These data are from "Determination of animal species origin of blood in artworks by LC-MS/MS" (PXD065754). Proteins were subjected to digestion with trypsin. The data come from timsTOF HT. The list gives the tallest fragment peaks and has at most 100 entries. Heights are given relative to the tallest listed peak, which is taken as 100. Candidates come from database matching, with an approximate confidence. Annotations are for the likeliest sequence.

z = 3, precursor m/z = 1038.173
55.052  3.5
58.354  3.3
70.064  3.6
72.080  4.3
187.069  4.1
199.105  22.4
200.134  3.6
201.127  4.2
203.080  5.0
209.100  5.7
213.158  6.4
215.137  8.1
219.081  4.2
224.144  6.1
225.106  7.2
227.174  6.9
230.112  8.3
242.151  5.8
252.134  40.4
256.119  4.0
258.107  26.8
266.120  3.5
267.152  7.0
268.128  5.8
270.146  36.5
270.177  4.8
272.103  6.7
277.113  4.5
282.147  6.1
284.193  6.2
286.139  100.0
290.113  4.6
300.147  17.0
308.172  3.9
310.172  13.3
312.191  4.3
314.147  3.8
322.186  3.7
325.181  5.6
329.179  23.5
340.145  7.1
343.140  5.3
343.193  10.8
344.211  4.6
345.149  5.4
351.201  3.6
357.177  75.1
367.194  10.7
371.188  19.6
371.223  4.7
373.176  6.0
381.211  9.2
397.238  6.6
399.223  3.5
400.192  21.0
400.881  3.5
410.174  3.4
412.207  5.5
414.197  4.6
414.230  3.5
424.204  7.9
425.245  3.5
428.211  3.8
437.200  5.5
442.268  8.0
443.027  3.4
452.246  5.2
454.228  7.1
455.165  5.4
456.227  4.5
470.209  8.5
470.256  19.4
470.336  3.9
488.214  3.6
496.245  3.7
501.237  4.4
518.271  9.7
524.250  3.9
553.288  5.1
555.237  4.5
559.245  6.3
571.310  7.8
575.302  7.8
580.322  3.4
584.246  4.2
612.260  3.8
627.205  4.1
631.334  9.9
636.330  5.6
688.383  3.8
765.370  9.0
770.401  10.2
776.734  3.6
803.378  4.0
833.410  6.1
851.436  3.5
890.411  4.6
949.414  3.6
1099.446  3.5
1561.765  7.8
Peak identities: 70.064 immonium P | 72.080 immonium V | 242.151 internal-AVA | 252.134 internal-PTA-H2O | 258.107 internal-ADA | 268.128 b3-H2O | 270.146 internal-PTA | 286.139 b3 | 308.172 internal-VAH | 310.172 y2 | 312.191 internal-LPT | 322.186 internal-LHA | 329.179 a4 | 340.145 internal-AHM | 357.177 b4 | 371.188 internal-ADAL | 381.211 y3 | 414.230 internal-ALTQ | 442.268 a5 | 452.246 b5-H2O | 470.256 b5 | 501.237 y4-NH3 | 518.271 y4 | 553.288 b6-H2O | 571.310 b6 | 770.401 b8 | 833.410 y7 | 1561.765 y14
Putative peptide: VADALTQAVAHMDDLPTAM[+57.0215]SALSDLHAYK (toss-up, 40%)
Measured neutral mass: 3111.497 Da